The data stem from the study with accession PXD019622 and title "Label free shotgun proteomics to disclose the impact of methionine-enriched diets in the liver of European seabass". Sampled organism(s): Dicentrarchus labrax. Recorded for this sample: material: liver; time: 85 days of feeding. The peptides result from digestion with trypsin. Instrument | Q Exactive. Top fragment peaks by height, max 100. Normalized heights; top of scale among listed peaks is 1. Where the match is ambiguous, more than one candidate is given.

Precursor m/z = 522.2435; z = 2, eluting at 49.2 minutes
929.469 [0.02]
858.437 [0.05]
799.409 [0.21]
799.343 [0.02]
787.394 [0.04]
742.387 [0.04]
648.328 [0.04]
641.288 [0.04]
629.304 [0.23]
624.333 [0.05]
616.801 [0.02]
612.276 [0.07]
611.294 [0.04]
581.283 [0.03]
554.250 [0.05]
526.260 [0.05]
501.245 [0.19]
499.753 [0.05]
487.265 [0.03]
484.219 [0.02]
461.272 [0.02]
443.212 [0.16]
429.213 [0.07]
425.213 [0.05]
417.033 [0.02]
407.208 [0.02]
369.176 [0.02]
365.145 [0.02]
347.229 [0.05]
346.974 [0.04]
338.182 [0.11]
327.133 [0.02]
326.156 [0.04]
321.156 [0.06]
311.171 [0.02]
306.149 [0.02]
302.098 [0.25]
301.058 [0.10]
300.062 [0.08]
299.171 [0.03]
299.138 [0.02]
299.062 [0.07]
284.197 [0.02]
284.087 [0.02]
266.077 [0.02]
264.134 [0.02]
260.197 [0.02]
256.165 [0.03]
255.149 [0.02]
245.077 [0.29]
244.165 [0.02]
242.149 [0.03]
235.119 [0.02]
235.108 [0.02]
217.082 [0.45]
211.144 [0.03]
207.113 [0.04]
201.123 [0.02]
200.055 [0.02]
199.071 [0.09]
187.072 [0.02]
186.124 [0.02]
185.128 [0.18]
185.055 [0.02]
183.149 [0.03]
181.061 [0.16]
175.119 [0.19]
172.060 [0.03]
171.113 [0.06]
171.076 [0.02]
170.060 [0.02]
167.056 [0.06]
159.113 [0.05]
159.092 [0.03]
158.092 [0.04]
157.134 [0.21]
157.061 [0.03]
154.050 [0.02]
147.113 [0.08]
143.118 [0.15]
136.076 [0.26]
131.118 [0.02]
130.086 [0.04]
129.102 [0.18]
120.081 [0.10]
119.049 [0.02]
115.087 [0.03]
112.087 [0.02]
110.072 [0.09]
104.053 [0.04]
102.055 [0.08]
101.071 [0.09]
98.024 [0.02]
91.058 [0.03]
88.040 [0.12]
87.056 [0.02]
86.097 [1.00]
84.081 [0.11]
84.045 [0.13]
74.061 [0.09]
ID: DEGLQYYR
Certainty: 99%
Modified residues: none
Calculated monoisotopic mass: 1042.4720 Da
Precursor error: +0.5 ppm
Bonds covered: 6 of 7
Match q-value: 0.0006
Protein's organism: Dicentrarchus labrax
Precursor neutral mass: 1042.472 Da
Order taken from the database: D1-E2
Matched peaks: immonium L/I = 86.097; a2 = 217.082; b2 = 245.077; immonium Y = 136.076; b3 = 302.098; y4 = 629.304; y6 = 799.409; y3 = 501.245; y1 = 175.119; internal-GL-CO = 143.118; immonium E-H2O = 84.045; a1 = 88.040; y2 = 338.182; immonium Q = 101.071; immonium E = 102.055; y4-NH3 = 612.276; internal-GL = 171.113; y2-NH3 = 321.156; y5 = 742.387; y4-H2O = 611.294; y1-NH3 = 158.092; internal-GLQ = 299.171; internal-LQ = 242.149; internal-YY-CO = 299.138; y3-NH3 = 484.219; b3-H2O = 284.087; internal-EG = 187.072; internal-YY = 327.133; immonium R-NH3 = 112.087